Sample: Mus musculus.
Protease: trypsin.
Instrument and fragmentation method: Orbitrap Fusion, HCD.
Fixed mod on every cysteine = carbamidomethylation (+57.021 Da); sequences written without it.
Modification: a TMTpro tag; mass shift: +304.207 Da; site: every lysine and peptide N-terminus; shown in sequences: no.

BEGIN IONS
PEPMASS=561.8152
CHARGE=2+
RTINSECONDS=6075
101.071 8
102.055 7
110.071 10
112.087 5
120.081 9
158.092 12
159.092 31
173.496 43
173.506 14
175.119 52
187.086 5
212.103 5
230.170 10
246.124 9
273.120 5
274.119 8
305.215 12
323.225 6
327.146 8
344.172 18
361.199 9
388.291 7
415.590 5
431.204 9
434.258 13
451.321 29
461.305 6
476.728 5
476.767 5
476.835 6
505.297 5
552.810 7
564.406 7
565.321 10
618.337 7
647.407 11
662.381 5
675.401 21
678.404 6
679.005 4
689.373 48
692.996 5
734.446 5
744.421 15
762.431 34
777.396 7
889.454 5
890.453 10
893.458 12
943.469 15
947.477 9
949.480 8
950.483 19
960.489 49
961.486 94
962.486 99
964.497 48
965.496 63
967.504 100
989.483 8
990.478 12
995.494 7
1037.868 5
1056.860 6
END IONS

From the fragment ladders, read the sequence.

Converting the precursor at m/z 561.8152 (2+) to neutral mass gives 1121.616 Da.

The y series is read from the C-terminus and starts from water plus a proton (19.018):
y1 175.119: +156.101 = R
y2 361.199: +186.080 = W
y 618.337: +257.138 = a gap (could be R + T, in either order)
y 689.373: +71.036 = A
Step from the last y ion to MH+: 433.25 = E with the terminal +304.21

b ladder (N-terminus first), start = proton (1.007):
b1 434.258: +433.251 = E with the terminal +304.21
b2 505.297: +71.039 = A
b4 675.401: +170.104 = a gap (could be A + V, or G + L/I, in either order)
b5 762.431: +87.030 = S
Step from the final b ion to the whole peptide (MH+ - H2O): 342.18 = a gap (could be R + W, in either order)

These steps get as far as EA(170.104 Da)SWR, leaving the gaps open.

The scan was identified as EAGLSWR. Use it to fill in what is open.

- GL: calculated 170.106, observed 170.104
Calculated mass 1121.615 Da; observed 1121.616 Da.

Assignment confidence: firm, 99%
Assignments:
* 175.119 = y1
* 361.199 = y2
* 618.337 = y5
* 689.373 = y6
* 434.258 = b1
* 505.297 = b2
* 675.401 = b4
* 762.431 = b5
* 158.092 = y1-NH3
* 344.172 = y2-NH3
* 431.204 = y3-NH3
* 744.421 = b5-H2O
* 647.407 = a4
* 552.810 = p-H2O^2
* 102.055 = immonium E
* 112.087 = immonium R-NH3
* 159.092 = immonium W
* 305.215 = whole tag